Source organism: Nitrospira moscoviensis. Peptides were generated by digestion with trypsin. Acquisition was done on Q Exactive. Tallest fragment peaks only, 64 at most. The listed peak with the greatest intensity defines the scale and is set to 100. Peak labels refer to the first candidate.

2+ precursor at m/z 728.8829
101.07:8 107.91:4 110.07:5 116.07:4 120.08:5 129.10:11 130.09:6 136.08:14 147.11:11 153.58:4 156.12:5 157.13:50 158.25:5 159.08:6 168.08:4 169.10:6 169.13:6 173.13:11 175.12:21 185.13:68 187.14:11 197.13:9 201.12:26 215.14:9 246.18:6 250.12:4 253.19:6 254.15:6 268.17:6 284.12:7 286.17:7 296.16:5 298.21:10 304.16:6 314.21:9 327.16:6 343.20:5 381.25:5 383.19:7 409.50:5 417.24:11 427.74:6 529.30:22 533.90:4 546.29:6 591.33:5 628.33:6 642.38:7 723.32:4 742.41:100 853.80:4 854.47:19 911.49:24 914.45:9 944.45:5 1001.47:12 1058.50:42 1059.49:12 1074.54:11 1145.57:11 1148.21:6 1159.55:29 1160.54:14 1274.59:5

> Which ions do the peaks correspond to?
{"y1": 175.12, "y2": 304.16, "y3": 417.24, "y4": 546.29, "y6": 742.41, "y8": 914.45, "y10": 1058.50, "y11": 1159.55, "b2": 185.13, "b3": 298.21, "y5-NH3": 628.33, "b4-H2O": 381.25, "a2": 157.13, "internal TG": 159.08, "internal PV-CO": 169.13, "internal LT-CO": 187.14, "internal PV": 197.13, "internal LT": 215.14, "internal ALT-H2O": 268.17, "internal ALT": 286.17, "internal ALTG": 343.20}

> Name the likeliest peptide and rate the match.
LALTGSGDPVEIER (99%)

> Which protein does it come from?
Endonuclease III (nth, A0A0K2GC23), residues 158 to 171.

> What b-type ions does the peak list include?
b2 and b3.

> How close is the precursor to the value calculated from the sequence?
m/z (calc) = 728.8857; error = -3.9 ppm.

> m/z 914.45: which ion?
m/z 914.45, ion y8, the last 8 residues (GDPVEIER), charge 1+.